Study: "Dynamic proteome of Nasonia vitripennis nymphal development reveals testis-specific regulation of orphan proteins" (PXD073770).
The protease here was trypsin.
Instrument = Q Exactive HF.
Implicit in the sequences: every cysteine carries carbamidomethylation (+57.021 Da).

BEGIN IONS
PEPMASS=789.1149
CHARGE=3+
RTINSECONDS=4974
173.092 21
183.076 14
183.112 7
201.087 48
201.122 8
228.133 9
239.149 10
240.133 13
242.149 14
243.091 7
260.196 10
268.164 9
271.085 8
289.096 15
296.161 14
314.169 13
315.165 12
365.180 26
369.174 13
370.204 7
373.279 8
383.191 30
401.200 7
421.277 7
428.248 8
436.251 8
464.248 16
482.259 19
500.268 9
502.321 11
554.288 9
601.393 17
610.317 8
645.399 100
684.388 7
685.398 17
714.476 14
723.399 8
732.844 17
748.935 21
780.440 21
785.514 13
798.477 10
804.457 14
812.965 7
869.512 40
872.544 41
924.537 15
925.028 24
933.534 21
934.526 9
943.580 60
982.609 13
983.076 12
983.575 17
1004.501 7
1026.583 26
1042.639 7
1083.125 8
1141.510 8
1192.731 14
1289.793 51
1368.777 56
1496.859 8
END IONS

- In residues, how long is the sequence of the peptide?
  Peptide length = 22 residues.

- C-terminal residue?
  K, that is, lysine.

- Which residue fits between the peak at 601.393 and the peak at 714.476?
  They sit 113.083 apart, and that matches leucine or isoleucine (L/I) (residue mass 113.084).

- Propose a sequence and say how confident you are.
  EALSVQLQKPDNVASAIVEIIK (prob. 99%)

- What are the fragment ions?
  a2 173.092, b2-18 183.076, LS-18 internal 183.112, b2 201.087, LS internal 201.122, VQ internal 228.133, QL internal 242.149, y2 260.196, b3-18 296.161, b3 314.169, SVQ internal 315.165, QLQ internal 370.204, y3 373.279, b4-18 383.191, b4 401.200, LSVQ internal 428.248, b5-18 482.259, b5 500.268, y4 502.321, y5 601.393, b6-18 610.317, y6 714.476, b7-18 723.399, y14^2 748.935, y7 785.514, y15-17^2 804.457, y15^2 812.965, y16^2 869.512, y8 872.544, y17-18^2 924.537, y17-17^2 925.028, y17^2 933.534, y9 943.580, y18^2 983.076, y18^2 M+1 983.575, y19^2 1026.583, y10 1042.639, y20^2 1083.125, y13 1368.777, y14 1496.859
Likely also present: QCPPLIAILTAQPR, 2+, precursor 789.45. Ions: b2 289.096, y6 685.398, y7 798.477, y11 1192.731, y12 1289.793